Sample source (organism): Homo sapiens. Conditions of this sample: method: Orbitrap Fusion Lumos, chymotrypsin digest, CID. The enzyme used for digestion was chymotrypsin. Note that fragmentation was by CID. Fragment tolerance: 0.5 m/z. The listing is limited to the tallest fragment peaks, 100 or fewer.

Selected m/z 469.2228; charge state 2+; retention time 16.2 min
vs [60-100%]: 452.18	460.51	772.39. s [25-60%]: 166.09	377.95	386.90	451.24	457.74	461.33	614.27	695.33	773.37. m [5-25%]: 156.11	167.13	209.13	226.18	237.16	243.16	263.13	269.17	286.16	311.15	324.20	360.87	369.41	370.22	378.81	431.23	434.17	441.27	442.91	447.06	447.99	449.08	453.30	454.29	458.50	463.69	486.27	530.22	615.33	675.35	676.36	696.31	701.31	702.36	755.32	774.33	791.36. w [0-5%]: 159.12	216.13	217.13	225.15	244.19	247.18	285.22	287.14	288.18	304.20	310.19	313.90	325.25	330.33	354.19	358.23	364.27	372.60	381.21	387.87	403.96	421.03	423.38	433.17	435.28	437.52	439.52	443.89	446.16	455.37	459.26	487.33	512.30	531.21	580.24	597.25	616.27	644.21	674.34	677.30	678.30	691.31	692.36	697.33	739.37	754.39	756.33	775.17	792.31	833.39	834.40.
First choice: NKDQQSAF (very high)
Chemical formula: C39H60N12O15 | Calculated mass: 936.4301 Da | Mass error: +1.0 ppm | Matched intensity: 56% | Protein: Immunoglobulin G-binding protein A (spa, P38507) | Organism: Staphylococcus aureus | Neutral mass: 936.431 Da
Peak assignments: [(166.09, "y1"), (225.15, "b2-H2O"), (226.18, "b2-NH3"), (237.16, "y2"), (243.16, "b2"), (324.20, "y3"), (358.23, "b3"), (386.90, "b7++"), (452.18, "y4"), (453.30, "y4 isotope"), (460.51, "parent-H2O++"), (486.27, "b4"), (487.33, "b4 isotope"), (580.24, "y5"), (597.25, "b5-NH3"), (614.27, "b5"), (615.33, "b5 isotope"), (695.33, "y6"), (696.31, "y6 isotope"), (701.31, "b6"), (702.36, "b6 isotope"), (754.39, "b7-H2O"), (755.32, "b7-NH3"), (756.33, "b7-NH3 isotope"), (772.39, "b7"), (773.37, "b7 isotope")]